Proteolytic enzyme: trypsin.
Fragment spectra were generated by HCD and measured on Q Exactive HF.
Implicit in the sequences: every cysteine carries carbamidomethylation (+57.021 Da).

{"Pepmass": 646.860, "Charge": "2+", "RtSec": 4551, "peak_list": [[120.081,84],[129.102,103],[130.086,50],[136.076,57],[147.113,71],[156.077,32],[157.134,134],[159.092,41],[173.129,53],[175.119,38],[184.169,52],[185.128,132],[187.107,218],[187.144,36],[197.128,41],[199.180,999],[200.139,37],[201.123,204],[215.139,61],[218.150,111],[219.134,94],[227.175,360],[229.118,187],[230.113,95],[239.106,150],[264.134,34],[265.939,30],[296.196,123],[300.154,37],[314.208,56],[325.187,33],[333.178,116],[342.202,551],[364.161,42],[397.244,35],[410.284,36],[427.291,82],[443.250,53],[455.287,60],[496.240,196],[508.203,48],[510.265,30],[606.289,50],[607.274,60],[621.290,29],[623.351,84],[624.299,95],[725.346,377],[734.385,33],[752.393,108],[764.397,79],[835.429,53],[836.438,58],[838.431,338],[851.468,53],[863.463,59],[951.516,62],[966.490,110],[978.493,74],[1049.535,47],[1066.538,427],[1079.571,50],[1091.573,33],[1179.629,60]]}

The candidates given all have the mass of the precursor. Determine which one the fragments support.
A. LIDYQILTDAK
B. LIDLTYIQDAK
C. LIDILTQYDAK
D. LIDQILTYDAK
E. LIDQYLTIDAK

C.

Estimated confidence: near certain, 99%
Matched peaks:
147.113: y1 +K
218.150: y2 +A
333.178: y3 +D
496.240: y4 +Y
624.299: y5 +Q
725.346: y6 +T
838.431: y7 +L
951.516: y8 +I
1066.538: y9 +D
1179.629: y10 +I
227.175: b2 +LI
342.202: b3 +D
455.287: b4 +I
129.102: y1-18
130.086: y1-17
200.139: y2-18
201.123: y2-17
606.289: y5-18
607.274: y5-17
199.180: a2
314.208: a3
427.291: a4
187.144: int. LT-28
197.128: int. LT-18
215.139: int. LT
229.118: int. ID
230.113: int. TQ
443.250: int. DILT
508.203: int. TQYD
136.076: immonium Y